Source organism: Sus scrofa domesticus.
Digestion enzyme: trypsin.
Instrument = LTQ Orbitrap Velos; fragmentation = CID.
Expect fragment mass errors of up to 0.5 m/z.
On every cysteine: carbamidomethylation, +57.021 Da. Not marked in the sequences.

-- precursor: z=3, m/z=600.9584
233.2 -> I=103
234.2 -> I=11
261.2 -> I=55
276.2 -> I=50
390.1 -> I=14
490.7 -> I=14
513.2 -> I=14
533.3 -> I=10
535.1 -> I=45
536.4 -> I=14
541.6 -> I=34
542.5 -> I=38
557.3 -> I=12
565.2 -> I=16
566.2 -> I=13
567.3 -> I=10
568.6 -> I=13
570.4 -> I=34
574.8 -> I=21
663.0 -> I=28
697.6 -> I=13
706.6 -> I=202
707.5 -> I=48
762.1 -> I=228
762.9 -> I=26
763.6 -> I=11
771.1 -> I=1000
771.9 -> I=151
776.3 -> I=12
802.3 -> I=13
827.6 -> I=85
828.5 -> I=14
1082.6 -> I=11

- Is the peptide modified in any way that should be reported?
  No.

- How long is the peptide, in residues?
  Number of residues: 15.

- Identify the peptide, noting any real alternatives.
  FLESEIGNNTEYEKK, probability 0.99

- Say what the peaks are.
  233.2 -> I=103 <a2>
234.2 -> I=11 <none>
261.2 -> I=55 <b2>
276.2 -> I=50 <none>
390.1 -> I=14 <none>
490.7 -> I=14 <none>
513.2 -> I=14 <none>
533.3 -> I=10 <none>
535.1 -> I=45 <none>
536.4 -> I=14 <none>
541.6 -> I=34 <y9^2+>
542.5 -> I=38 <none>
557.3 -> I=12 <none>
565.2 -> I=16 <none>
566.2 -> I=13 <none>
567.3 -> I=10 <none>
568.6 -> I=13 <none>
570.4 -> I=34 <none>
574.8 -> I=21 <none>
663.0 -> I=28 <y11^2+>
697.6 -> I=13 <none>
706.6 -> I=202 <y12^2+>
707.5 -> I=48 <none>
762.1 -> I=228 <y13-H2O^2+>
762.9 -> I=26 <none>
763.6 -> I=11 <none>
771.1 -> I=1000 <y13^2+>
771.9 -> I=151 <none>
776.3 -> I=12 <none>
802.3 -> I=13 <none>
827.6 -> I=85 <y14^2+>
828.5 -> I=14 <none>
1082.6 -> I=11 <none>